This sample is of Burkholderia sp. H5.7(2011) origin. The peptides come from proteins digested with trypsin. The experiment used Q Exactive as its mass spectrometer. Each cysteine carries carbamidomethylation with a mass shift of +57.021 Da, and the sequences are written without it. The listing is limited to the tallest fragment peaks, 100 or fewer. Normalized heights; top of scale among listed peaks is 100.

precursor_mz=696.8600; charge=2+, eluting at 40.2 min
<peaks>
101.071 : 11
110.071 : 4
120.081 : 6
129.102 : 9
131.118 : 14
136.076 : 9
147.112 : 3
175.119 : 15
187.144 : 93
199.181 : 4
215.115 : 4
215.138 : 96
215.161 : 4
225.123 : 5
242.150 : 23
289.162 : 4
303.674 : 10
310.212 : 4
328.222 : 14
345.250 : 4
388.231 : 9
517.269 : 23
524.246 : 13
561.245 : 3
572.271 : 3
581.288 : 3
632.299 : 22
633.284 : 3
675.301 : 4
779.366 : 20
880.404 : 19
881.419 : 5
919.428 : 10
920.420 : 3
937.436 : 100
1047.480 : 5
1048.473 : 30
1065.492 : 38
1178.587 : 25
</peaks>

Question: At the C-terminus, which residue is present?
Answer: Arginine [R].

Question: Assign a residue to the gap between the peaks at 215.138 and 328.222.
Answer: The spacing of 113.084 matches leucine or isoleucine (L/I), whose residue mass is 113.084.

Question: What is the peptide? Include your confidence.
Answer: {"TLLQGTFDEVNR": "99%"}

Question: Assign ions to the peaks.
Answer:
101.071	imm Q
120.081	imm F
175.119	y1
187.144	a2
215.138	b2
242.150	internal-LQ
289.162	y2
310.212	b3-H2O
328.222	b3
388.231	y3
517.269	y4
524.246	y9-H2O++
632.299	y5
779.366	y6
880.404	y7
919.428	y8-H2O
920.420	y8-NH3
937.436	y8
1047.480	y9-H2O
1048.473	y9-NH3
1065.492	y9
1178.587	y10

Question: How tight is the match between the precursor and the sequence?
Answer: Referenced to the computed m/z of 696.8595, the error is +0.7 ppm.

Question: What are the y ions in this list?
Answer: y1, y2, y3, y4, y5, y6, y7, y8, y9 and y10.

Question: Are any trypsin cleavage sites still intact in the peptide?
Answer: There are none.

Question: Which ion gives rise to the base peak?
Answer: Ion y8 is the peak at m/z 937.436: the last 8 residues (GTFDEVNR), charge 1+.